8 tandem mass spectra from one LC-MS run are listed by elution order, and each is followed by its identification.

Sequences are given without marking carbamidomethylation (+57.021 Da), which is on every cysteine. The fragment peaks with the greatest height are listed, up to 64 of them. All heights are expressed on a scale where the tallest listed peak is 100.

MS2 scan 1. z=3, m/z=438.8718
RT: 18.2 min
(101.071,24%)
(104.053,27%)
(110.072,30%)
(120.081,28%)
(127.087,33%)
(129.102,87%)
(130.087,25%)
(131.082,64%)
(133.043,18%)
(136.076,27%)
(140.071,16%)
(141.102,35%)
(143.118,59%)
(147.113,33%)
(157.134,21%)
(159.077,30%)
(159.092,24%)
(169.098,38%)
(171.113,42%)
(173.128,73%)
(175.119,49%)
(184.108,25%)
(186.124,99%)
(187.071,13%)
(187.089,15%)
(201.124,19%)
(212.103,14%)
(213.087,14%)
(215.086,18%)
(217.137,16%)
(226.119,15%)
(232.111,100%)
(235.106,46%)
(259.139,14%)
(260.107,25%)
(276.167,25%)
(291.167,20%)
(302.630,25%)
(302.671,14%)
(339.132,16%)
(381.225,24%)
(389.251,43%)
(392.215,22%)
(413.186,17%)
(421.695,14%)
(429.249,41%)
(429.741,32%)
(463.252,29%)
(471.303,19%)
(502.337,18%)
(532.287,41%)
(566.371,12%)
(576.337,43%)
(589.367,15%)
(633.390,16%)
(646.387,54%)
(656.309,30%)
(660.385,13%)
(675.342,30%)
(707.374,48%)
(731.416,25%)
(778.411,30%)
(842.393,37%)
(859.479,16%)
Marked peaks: 147.11: y1 | 131.08: y2 2+ | 656.31: y6 | 842.39: y7 | 129.10: y1-H2O | 130.09: y1-NH3 | 413.19: y7-NH3 2+ | 186.12: a2 | 110.07: Imm-H | 133.04: Imm-C(cam) | 159.09: Imm-W
Leading candidate: NVCVWGNHSNK
Estimated confidence: 0.90
Elemental formula: C55H83N19O17S
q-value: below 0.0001
Species: Echinococcus multilocularis

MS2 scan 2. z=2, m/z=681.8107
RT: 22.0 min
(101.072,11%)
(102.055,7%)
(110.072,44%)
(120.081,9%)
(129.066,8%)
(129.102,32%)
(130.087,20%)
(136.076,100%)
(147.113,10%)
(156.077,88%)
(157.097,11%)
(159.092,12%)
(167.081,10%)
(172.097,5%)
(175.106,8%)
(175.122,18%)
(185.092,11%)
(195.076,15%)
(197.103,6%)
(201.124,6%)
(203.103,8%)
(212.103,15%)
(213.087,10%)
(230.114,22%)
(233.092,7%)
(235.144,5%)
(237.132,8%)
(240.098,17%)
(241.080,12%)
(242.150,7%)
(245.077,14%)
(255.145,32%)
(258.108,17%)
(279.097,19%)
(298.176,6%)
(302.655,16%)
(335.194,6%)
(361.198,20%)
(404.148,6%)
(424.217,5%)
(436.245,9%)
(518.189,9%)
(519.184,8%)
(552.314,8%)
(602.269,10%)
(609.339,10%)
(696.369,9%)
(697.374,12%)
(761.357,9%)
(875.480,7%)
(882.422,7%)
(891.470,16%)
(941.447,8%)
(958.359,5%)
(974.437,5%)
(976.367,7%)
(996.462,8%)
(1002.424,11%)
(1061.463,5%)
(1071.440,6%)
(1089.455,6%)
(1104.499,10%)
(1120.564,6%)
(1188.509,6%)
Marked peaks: 175.12: y1 | 361.20: y2 | 761.36: y6 | 602.27: b5 | 1002.42: b9 | 1188.51: b10 | 197.10: b2-NH3 | 974.44: a9 | 102.06: Imm-E | 159.09: Imm-W
Leading candidate: GRWSDSSPEWR
Estimated confidence: 0.90
Elemental formula: C59H83N19O19
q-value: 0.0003
Species: Echinococcus multilocularis

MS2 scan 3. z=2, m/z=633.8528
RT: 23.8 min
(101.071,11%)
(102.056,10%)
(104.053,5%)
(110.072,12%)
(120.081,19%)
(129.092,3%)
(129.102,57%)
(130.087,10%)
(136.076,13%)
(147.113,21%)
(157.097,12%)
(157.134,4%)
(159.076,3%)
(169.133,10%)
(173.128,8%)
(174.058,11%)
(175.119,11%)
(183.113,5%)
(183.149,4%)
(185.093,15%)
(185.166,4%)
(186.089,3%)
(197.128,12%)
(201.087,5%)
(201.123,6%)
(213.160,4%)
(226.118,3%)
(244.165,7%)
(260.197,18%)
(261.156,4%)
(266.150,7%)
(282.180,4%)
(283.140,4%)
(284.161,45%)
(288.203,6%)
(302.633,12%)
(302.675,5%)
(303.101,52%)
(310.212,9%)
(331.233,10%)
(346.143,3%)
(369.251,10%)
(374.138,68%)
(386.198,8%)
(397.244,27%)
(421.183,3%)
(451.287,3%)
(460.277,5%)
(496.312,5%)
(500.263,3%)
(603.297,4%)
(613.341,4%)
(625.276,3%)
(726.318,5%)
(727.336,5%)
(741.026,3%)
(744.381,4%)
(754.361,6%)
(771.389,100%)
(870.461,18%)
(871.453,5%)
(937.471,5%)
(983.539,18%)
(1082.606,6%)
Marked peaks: 175.12: y1 | 603.30: y5 | 771.39: y7 | 386.20: y7 2+ | 870.46: y8 | 983.54: y9 | 1082.61: y10 | 185.09: b2 | 284.16: b3 | 397.24: b4 | 496.31: b5 | 754.36: y7-NH3 | 266.15: b3-H2O | 157.10: a2 | 369.25: a4 | 310.21: internal-PVL | 110.07: Imm-H | 120.08: Imm-F
Leading candidate: SPVLVPAHGSFR
Estimated confidence: 0.99
Elemental formula: C58H91N17O15
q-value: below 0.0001
Species: Echinococcus multilocularis

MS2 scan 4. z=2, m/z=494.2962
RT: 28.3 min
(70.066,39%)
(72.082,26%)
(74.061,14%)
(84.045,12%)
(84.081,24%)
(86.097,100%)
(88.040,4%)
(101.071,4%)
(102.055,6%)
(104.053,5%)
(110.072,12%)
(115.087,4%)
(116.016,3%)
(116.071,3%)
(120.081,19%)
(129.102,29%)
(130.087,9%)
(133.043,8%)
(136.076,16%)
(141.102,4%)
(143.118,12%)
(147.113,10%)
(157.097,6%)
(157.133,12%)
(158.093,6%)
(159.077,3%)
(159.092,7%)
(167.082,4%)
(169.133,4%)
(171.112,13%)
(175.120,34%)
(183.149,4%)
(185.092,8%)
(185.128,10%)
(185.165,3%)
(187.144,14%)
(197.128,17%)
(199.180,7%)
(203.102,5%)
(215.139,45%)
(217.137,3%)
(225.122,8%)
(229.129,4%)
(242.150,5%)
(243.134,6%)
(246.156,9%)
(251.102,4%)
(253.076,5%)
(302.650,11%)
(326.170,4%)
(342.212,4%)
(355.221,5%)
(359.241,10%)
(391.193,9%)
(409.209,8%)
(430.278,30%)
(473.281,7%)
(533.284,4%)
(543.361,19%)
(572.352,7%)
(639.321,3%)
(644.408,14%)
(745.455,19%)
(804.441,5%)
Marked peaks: 175.12: y1 | 246.16: y2 | 359.24: y3 | 430.28: y4 | 543.36: y5 | 644.41: y6 | 745.46: y7 | 243.13: b2 | 158.09: y1-NH3 | 229.13: y2-NH3 | 342.21: y3-NH3 | 225.12: b2-H2O | 326.17: b3-H2O | 102.06: a1 | 215.14: a2 | 157.13: internal-LA-CO | 185.09: internal-TT-H2O | 185.13: internal-LA | 203.10: internal-TT | 74.06: Imm-T | 84.05: Imm-E-H2O | 86.10: Imm-L/I
Leading candidate: ELTTLALAR
Estimated confidence: 0.99
Elemental formula: C43H78N12O14
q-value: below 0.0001
Species: Echinococcus multilocularis

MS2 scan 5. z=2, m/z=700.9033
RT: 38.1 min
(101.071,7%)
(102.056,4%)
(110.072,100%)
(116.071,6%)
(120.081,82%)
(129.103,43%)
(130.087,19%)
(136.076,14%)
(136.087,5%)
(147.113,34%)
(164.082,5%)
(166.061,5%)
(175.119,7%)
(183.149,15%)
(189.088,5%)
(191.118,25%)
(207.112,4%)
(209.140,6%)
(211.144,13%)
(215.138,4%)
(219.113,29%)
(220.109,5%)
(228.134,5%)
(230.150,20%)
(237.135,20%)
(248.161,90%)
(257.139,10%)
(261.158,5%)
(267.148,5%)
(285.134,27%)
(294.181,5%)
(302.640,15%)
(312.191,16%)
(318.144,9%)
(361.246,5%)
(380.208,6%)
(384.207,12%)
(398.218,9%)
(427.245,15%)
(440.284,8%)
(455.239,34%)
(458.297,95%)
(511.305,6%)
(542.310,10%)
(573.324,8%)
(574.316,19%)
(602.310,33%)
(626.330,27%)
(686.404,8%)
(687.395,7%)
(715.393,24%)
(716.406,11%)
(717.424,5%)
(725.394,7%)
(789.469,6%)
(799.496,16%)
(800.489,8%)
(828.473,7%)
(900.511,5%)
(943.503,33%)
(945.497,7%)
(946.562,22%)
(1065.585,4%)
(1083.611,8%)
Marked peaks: 147.11: y1 | 248.16: y2 | 361.25: y3 | 458.30: y4 | 573.32: y5 | 686.40: y6 | 799.50: y7 | 946.56: y8 | 1083.61: y9 | 542.31: y9 2+ | 219.11: b2 | 455.24: b4 | 602.31: b5 | 715.39: b6 | 828.47: b7 | 943.50: b8 | 129.10: y1-H2O | 130.09: y1-NH3 | 230.15: y2-H2O | 440.28: y4-H2O | 191.12: a2 | 427.25: a4 | 574.32: a5 | 687.40: a6 | 183.15: internal-PI-CO | 209.14: internal-VH-CO | 211.14: internal-PI | 215.14: internal-IT | 237.14: internal-VH | 257.14: internal-HF-CO | 261.16: internal-FI | 285.13: internal-HF | 294.18: internal-PIT-H2O | 312.19: internal-PIT | 398.22: internal-HFI | 511.31: internal-HFIL | 110.07: Imm-H | 120.08: Imm-F
Leading candidate: AFVHFILDPITK
Estimated confidence: 0.99
Elemental formula: C69H105N15O16
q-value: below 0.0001
Species: Echinococcus multilocularis

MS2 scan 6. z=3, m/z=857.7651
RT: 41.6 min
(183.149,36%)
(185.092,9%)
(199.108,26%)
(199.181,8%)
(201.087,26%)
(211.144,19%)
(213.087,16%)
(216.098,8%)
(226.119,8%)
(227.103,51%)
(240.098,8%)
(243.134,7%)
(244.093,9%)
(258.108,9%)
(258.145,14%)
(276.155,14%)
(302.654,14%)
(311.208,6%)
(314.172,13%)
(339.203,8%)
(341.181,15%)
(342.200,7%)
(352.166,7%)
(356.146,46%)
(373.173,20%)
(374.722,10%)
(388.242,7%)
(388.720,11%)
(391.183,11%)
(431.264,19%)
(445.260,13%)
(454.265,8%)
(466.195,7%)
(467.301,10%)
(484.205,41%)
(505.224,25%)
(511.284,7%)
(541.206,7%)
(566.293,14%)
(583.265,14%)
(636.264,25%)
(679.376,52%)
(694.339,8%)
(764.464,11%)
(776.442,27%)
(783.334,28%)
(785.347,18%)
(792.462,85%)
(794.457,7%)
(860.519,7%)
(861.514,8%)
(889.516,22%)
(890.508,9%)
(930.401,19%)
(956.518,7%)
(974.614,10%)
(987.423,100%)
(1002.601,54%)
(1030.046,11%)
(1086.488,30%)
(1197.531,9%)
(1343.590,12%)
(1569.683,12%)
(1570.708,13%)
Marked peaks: 276.16: y2 | 391.18: y3 | 505.22: y4 | 636.26: y5 | 783.33: y6 | 930.40: y7 | 987.42: y8 | 1086.49: y9 | 1343.59: y11 | 1569.68: y13 | 785.35: y13 2+ | 211.14: b2 | 454.27: b4 | 511.28: b5 | 679.38: b7 | 792.46: b8 | 889.52: b9 | 445.26: b9 2+ | 1002.60: b10 | 258.15: y2-H2O | 373.17: y3-H2O | 1197.53: y10-NH3 | 183.15: a2 | 764.46: a8 | 861.51: a9 | 185.09: internal-PD-CO | 199.11: internal-PE-CO | 213.09: internal-PD | 226.12: internal-GPA | 227.10: internal-PE | 240.10: internal-EQ-H2O | 258.11: internal-EQ | 339.20: internal-GPAI | 341.18: internal-PDK | 352.17: internal-GFF | 356.15: internal-PEE | 484.21: internal-PEEQ | 566.29: internal-PDKGPA | 694.34: internal-PLPEEQ
Leading candidate: LPDKGPAIPLPEEQVGFFMNDEK
Estimated confidence: 0.99
Elemental formula: C117H179N27O36S
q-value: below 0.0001
Species: Echinococcus multilocularis

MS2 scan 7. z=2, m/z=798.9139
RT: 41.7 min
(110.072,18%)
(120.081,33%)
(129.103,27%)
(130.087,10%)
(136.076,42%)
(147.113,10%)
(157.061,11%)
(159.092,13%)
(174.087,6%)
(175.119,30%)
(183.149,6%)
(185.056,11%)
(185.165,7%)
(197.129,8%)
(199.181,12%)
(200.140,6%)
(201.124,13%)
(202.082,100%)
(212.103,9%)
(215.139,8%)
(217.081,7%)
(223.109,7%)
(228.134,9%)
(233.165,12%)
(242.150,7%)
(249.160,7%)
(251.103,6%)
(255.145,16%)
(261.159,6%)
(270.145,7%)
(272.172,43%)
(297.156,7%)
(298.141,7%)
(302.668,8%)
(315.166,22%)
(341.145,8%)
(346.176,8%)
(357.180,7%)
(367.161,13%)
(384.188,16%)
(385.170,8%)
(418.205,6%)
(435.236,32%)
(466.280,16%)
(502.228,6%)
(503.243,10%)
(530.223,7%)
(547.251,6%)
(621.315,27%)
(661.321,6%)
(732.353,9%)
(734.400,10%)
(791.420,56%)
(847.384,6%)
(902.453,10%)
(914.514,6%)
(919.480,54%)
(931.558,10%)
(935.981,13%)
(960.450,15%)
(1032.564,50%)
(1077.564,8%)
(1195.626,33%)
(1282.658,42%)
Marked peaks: 175.12: y1 | 272.17: y2 | 435.24: y3 | 621.32: y4 | 734.40: y5 | 791.42: y6 | 919.48: y7 | 1032.56: y8 | 1195.63: y9 | 1282.66: y10 | 202.08: b2 | 315.17: b3 | 255.15: y2-NH3 | 418.21: y3-NH3 | 902.45: y7-NH3 | 185.06: b2-NH3 | 297.16: b3-H2O | 298.14: b3-NH3 | 384.19: b4-H2O | 385.17: b4-NH3 | 547.25: b5-H2O | 661.32: b6-NH3 | 174.09: a2 | 200.14: internal-NL-CO | 201.12: internal-LS | 223.11: internal-SY-CO | 228.13: internal-NL | 242.15: internal-LQ | 251.10: internal-SY | 136.08: Imm-Y | 159.09: Imm-W
Leading candidate: SNLSYLQGLWYPR
Estimated confidence: 0.99
Elemental formula: C75H109N19O20
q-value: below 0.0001
Species: Echinococcus multilocularis

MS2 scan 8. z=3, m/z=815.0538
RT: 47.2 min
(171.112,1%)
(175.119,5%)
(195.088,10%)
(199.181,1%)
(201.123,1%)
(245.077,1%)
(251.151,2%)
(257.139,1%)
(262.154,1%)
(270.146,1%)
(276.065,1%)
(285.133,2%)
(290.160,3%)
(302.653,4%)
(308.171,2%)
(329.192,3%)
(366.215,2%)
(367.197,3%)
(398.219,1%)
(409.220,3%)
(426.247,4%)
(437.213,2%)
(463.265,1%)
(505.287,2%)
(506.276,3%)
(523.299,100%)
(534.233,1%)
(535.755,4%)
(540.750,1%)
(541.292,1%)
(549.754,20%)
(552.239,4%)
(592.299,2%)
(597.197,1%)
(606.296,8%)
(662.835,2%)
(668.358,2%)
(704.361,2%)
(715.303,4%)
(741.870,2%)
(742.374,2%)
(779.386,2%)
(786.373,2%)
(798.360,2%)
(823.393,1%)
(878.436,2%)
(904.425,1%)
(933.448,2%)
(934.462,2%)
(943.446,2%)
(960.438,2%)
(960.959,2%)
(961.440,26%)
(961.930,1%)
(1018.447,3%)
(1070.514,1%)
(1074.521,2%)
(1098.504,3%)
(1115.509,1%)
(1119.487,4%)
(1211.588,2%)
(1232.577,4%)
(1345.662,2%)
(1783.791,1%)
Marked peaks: 175.12: y1 | 329.19: y3 | 426.25: y4 | 523.30: y5 | 262.15: y5 2+ | 798.36: y7 | 1018.45: y9 | 1119.49: y10 | 1232.58: y11 | 1345.66: y12 | 195.09: b2 | 308.17: b3 | 437.21: b4 | 552.24: b5 | 715.30: b6 | 961.44: b8 | 1098.50: b9 | 549.75: b9 2+ | 1211.59: b10 | 606.30: b10 2+ | 662.84: b11 2+ | 741.87: b13 2+ | 823.39: b14 2+ | 409.22: y4-NH3 | 506.28: y5-NH3 | 290.16: b3-H2O | 534.23: b5-H2O | 943.45: b8-H2O | 540.75: b9-H2O 2+ | 704.36: b12-H2O 2+ | 933.45: a8 | 171.11: internal-GL | 245.08: internal-ED | 251.15: internal-HL | 257.14: internal-FH-CO | 276.07: internal-CD | 285.13: internal-FH | 398.22: internal-FHL | 742.37: b13 2+ iso1
Leading candidate: HGLEDYVFHLLTGYCDPPPGR
Estimated confidence: 0.99
Elemental formula: C111H159N29O32S
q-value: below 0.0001
Species: Echinococcus multilocularis

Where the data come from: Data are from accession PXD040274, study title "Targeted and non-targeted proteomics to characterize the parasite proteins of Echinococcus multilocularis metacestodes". The analysed material came from Echinococcus multilocularis. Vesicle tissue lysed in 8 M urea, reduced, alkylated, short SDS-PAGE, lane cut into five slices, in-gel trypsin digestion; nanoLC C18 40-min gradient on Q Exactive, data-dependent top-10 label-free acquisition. Conditions of this sample: material: metacestode vesicle tissue; method: nanoLC C18, Q Exactive, data-dependent label-free. Protein cleavage by trypsin. Fragmentation type: HCD.